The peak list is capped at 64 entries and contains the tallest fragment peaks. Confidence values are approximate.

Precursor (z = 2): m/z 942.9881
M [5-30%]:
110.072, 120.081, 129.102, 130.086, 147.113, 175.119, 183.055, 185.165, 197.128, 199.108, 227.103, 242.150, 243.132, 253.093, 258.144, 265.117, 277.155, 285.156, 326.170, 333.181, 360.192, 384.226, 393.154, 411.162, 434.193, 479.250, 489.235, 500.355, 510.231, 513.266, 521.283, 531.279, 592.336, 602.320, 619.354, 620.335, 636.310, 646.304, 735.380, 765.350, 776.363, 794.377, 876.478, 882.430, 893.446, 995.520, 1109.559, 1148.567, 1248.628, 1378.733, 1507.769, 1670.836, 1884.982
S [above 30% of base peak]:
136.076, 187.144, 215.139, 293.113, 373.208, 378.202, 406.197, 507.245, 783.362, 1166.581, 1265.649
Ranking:
#1 TIYELVGNIVHDGTPEK (0.99)
Modified residues: none; Precursor error: -0.7 ppm; Explained intensity: 86%; Bonds covered: 13 of 16; Observed mass: 1883.962 Da; Residues the ladder does not order: T1-I2, G13-T14, P15-E16
Fragment ions: H immonium = 110.072, y1-H2O = 129.102, y1-NH3 = 130.086, Y immonium = 136.076, y1 = 147.113, a2 = 187.144, b2-H2O = 197.128, int(TP) = 199.108, b2 = 215.139, int(PE) = 227.103, int(EL) = 243.132, int(HD) = 253.093, y2-H2O = 258.144, int(YE-CO) = 265.117, int(IY) = 277.155, int(GNI) = 285.156, int(YE) = 293.113, b3-H2O = 360.192, y3 = 373.208, b3 = 378.202, int(LVGN) = 384.226, int(IYE) = 406.197, int(HDGT) = 411.162, a4 = 479.250, b4-H2O = 489.235, b4 = 507.245, y5-H2O = 513.266, y5 = 531.279, a5 = 592.336, b5-H2O = 602.320, b5 = 620.335, y6 = 646.304, y7-H2O = 765.350, y7 = 783.362, y8 = 882.430, y9 = 995.520, y10 = 1109.559, y11-H2O = 1148.567, y11 = 1166.581, y12-NH3 = 1248.628, y12 = 1265.649, y13 = 1378.733, y14 = 1507.769, y15 = 1670.836, p = 1884.982

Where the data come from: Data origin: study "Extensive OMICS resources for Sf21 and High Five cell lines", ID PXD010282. Species in the dataset: Spodoptera frugiperda and Trichoplusia ni. Sample conditions: strain: Sf21; material: cells; extract: tryptic peptides, high pH reversed-phase prefractionated; method: MaxQuant Andromeda peak list, HCD FTMS. The peptides result from digestion with trypsin. Note that fragments of known charge are reported as if singly charged.